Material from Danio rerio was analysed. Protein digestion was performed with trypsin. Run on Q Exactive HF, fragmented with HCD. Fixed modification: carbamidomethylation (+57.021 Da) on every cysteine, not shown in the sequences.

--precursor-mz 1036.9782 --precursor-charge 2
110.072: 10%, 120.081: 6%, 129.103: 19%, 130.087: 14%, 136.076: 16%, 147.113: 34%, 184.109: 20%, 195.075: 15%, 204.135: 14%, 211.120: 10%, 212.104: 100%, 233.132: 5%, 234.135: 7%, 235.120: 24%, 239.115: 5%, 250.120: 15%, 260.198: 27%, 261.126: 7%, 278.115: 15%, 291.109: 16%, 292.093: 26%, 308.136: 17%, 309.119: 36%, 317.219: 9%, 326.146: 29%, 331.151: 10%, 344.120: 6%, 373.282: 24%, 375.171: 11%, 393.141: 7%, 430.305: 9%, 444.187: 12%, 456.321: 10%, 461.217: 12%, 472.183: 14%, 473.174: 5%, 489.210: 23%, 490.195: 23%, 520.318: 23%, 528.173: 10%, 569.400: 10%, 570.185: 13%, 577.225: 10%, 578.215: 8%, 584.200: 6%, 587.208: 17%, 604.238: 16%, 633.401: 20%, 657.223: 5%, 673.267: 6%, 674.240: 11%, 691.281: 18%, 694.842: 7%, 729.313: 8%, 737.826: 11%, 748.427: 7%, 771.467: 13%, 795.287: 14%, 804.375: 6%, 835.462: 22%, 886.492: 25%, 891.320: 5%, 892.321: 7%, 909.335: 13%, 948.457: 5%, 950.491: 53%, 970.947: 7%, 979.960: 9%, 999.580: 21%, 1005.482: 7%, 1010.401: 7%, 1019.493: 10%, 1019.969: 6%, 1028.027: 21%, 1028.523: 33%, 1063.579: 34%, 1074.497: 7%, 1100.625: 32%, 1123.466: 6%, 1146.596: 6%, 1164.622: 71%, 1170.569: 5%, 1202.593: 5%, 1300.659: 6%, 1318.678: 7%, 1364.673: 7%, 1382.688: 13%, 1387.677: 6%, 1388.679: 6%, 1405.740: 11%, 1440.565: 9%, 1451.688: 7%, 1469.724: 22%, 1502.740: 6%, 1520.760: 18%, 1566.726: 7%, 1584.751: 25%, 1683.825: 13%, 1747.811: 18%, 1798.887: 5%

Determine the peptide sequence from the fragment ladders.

The precursor has m/z 1036.9782 and charge 2+, which gives a neutral mass of 2071.942 Da.

Starting from water plus a proton (19.018), the y series reads from the C-terminus:
y1 147.113: +128.095 = K
y2 260.198: +113.085 = L/I
y3 373.282: +113.084 = L/I
y4 520.318: +147.036 = M(+15.99)
y5 633.401: +113.083 = L/I
y6 748.427: +115.026 = D
y7 835.462: +87.035 = S
y8 950.491: +115.029 = D
y9 1063.579: +113.088 = L/I
y10 1164.622: +101.043 = T
y(n) 1382.688: +218.066 = a gap (could be A + M(+15.99), or M + S, in either order)
y(n) 1469.724: +87.036 = S
y(n) 1584.751: +115.027 = D
y(n) 1747.811: +163.060 = Y
Final y -> MH+: 325.14 = a gap that this step does not resolve

From the N-terminus, the b series, with one proton (1.007) as its origin:
b2 212.104: +211.097 = a gap (could be N + P, in either order)
b3 326.146: +114.042 = N
b4 489.210: +163.064 = Y
b5 604.238: +115.028 = D
b(n) 909.335: +305.097 = a gap that this step does not resolve
b(n) 1123.466: +214.131 = a gap (could be L/I + T, in either order)
b(n) 1440.565: +317.099 = a gap that this step does not resolve

These steps get as far as (211.097 Da)NYDS(218.066 Da)TLDSDLM(ox)LLK, leaving the gaps open. Any L could be I.

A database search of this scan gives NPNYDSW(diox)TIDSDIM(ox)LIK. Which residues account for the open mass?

Gap 211.097 -> NP (211.096)
Gap 218.066 -> W(diox) (218.069)
Calculated mass 2071.941 Da; observed 2071.942 Da.

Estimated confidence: 90%
Fragment ions: [(129.10, "y1-H2O"), (130.09, "y1-NH3"), (136.08, "imm(Y)"), (147.11, "y1"), (184.11, "a2"), (195.08, "b2-NH3"), (212.10, "b2"), (233.13, "internal-IM(ox)-CO"), (250.12, "internal-NY-CO"), (260.20, "y2"), (261.13, "internal-IM(ox)"), (278.12, "internal-NY"), (308.14, "b3-H2O"), (309.12, "b3-NH3"), (326.15, "b3"), (373.28, "y3"), (393.14, "internal-NYD"), (456.32, "y4-CH4SO"), (461.22, "a4"), (472.18, "b4-NH3"), (489.21, "b4"), (490.20, "internal-PNYD"), (520.32, "y4"), (569.40, "y5-CH4SO"), (577.23, "internal-PNYDS"), (584.20, "internal-YDSW(diox)"), (587.21, "b5-NH3"), (604.24, "b5"), (633.40, "y5"), (674.24, "b6-NH3"), (748.43, "y6"), (771.47, "y7-CH4SO"), (835.46, "y7"), (886.49, "y8-CH4SO"), (892.32, "b7-NH3"), (909.34, "b7"), (950.49, "y8"), (970.95, "y16-H2O(2+)"), (979.96, "y16(2+)"), (999.58, "y9-CH4SO"), (1063.58, "y9"), (1100.63, "y10-CH4SO"), (1123.47, "b9"), (1164.62, "y10"), (1364.67, "y11-H2O"), (1382.69, "y11"), (1440.57, "b12"), (1469.72, "y12"), (1520.76, "y13-CH4SO"), (1566.73, "y13-H2O"), (1584.75, "y13"), (1683.83, "y14-CH4SO"), (1747.81, "y14")]